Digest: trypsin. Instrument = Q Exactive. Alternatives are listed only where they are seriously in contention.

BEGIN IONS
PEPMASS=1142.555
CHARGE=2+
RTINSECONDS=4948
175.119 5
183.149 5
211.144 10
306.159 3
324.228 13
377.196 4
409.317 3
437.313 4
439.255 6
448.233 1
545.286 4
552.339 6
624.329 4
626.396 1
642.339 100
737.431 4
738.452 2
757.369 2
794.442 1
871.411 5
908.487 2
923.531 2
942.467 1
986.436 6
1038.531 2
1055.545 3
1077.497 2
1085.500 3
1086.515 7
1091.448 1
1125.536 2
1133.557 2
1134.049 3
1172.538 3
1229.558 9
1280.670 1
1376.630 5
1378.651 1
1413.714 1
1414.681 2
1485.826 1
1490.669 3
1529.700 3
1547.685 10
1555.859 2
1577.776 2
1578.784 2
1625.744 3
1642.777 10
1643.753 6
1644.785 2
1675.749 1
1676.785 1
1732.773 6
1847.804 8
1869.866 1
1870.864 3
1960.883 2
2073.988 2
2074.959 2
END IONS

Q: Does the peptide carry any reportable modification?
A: Negative.

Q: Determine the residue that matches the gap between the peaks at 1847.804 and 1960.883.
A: The observed gap, 113.079, agrees with the residue mass of leucine or isoleucine (L/I), 113.084.

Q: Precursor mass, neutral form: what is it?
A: Computed: 2283.095 Da. Method: (m/z − 1.00728) × 2.

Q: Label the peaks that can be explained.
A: 175.119 = y1, 183.149 = a2, 211.144 = b2, 306.159 = y2, 324.228 = b3, 377.196 = y3, 409.317 = a4, 437.313 = b4, 439.255 = PLID internal, 448.233 = y4, 545.286 = y5, 552.339 = b5, 642.339 = y6, 757.369 = y7, 794.442 = b8, 871.411 = y8, 908.487 = b9, 986.436 = y9, 1038.531 = b10-NH3, 1055.545 = b10, 1077.497 = y21-NH3 2+, 1085.500 = y10, 1133.557 = parent-H2O 2+, 1134.049 = parent-NH3 2+, 1172.538 = y11, 1229.558 = y12, 1280.670 = b13-H2O, 1376.630 = y13, 1413.714 = b14, 1490.669 = y14, 1547.685 = y15, 1625.744 = b16-NH3, 1642.777 = b16, 1675.749 = y16, 1732.773 = y17, 1847.804 = y18, 1960.883 = y19

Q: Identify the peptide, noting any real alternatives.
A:
#1 LPLIDGQGNFGSVDNDPPAAMR 99%

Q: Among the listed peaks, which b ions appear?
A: b2, b3, b4, b5, b8, b9, b10, b14 and b16.

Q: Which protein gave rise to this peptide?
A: DNA gyrase subunit A (gyrA, A0ABX6ED46, Methylocystis rosea), residues 110 to 131.